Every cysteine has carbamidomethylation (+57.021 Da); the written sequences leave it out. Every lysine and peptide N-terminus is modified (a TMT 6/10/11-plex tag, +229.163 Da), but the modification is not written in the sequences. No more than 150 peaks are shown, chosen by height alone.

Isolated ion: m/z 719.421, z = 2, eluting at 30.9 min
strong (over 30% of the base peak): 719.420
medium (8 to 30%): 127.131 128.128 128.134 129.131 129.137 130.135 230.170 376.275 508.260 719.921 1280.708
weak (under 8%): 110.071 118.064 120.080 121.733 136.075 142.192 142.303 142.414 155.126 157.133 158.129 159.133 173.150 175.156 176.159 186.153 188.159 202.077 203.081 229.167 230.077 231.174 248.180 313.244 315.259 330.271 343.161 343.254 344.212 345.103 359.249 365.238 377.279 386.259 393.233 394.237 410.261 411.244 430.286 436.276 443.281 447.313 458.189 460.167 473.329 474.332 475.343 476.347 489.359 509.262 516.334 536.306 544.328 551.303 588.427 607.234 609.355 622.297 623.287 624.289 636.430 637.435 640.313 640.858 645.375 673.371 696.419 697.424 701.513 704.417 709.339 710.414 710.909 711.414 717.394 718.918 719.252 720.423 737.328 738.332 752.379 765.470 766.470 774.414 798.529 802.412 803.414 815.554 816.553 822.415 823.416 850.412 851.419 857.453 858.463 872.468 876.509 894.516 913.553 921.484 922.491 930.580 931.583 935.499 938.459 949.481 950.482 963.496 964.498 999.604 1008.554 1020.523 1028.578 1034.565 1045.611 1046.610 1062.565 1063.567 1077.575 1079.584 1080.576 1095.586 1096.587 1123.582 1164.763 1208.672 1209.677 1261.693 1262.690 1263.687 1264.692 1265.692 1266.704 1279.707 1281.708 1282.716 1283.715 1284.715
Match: ISNEEFIK [50%]; LSNEEFLK [50%]
Mass alone cannot separate the I and L versions.
Matched peaks (top candidate): 376.275 [y1 +K], 489.359 [y2 +I], 636.430 [y3 +F], 765.470 [y4 +E], 894.516 [y5 +E], 1008.554 [y6 +N], 1095.586 [y7 +S], 343.254 [b1 +I], 430.286 [b2 +S], 544.328 [b3 +N], 673.371 [b4 +E], 802.412 [b5 +E], 949.481 [b6 +F], 1062.565 [b7 +I], 359.249 [y1-NH3], 876.509 [y5-H2O], 1077.575 [y7-H2O], 315.259 [a1], 516.334 [a3], 645.375 [a4], 774.414 [a5], 921.484 [a6], 1034.565 [a7], 710.414 [parent-H2O++], 710.909 [parent-NH3++], 719.420 [parent++], 460.167 [int(SNEE)], 120.080 [F immonium], 230.170 [cleaved tag], 127.131 [tag reporter], 128.128 [tag reporter], 128.134 [tag reporter], 129.131 [tag reporter], 129.137 [tag reporter], 130.135 [tag reporter], 231.174 [cleaved tag isotope], 377.279 [y1 isotope], 637.435 [y3 isotope], 711.414 [parent-NH3++ isotope], 719.921 [parent++ isotope], 720.423 [parent++ 2nd isotope], 766.470 [y4 isotope], 803.414 [b5 isotope], 922.491 [a6 isotope], 950.482 [b6 isotope], 1063.567 [b7 isotope], 1096.587 [y7 isotope]

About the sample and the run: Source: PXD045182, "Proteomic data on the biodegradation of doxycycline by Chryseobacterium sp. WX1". The specimen is from Chryseobacterium sp. P567. Digestion was done with trypsin. Instrument used: Orbitrap Exploris 480. Fragmentation used: HCD.